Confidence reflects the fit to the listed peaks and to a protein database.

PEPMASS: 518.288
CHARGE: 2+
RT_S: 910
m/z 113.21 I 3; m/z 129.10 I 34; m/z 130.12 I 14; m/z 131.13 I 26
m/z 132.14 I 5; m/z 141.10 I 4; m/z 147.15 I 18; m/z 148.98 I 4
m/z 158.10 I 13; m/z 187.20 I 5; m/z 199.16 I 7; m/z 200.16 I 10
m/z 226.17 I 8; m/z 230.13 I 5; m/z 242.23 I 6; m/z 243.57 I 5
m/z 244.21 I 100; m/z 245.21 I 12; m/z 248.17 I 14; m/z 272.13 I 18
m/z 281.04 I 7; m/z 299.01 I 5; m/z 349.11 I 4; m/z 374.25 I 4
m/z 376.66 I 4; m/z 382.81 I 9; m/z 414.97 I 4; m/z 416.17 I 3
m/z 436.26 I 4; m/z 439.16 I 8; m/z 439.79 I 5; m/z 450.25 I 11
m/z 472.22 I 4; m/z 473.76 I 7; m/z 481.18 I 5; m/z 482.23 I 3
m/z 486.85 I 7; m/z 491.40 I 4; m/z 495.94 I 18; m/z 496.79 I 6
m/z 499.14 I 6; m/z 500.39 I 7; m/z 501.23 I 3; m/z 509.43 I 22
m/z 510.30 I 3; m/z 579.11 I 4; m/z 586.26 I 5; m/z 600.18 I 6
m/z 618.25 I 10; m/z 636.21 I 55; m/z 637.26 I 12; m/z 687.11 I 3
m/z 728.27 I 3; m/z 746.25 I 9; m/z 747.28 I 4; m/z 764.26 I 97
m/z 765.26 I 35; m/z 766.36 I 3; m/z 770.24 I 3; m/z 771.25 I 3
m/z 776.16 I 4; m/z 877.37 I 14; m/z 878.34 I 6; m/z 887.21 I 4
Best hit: [+57.0215]-TLKGETTTK
Reliability: likely, 80%
Peaks accounted for: a2 = 244.21 | y7 = 764.26 | y6 = 636.21 | y7 iso1 = 765.26 | y1-H2O = 129.10 | a1 = 131.13 | precursor-H2O^2 = 509.43 | b2 = 272.13 | y1 = 147.15 | y8 = 877.37 | y2 = 248.17 | y6 iso1 = 637.26 | y4 = 450.25 | y6-H2O = 618.25 | y7-H2O = 746.25 | y7^2 = 382.81 | y8 iso1 = 878.34 | y2-H2O = 230.13 | b5 = 586.26 | y3 = 349.11

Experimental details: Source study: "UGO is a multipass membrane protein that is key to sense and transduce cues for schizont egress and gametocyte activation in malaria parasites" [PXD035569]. Sample organism: Plasmodium berghei ANKA. Recorded for this sample: strain: ANKA; material: purified gametocytes; extract: co-immunoprecipitation, on-bead trypsin digest. Proteolysis: trypsin. Source instrument: Orbitrap Fusion Lumos. Expect fragment mass errors of up to 0.5 m/z.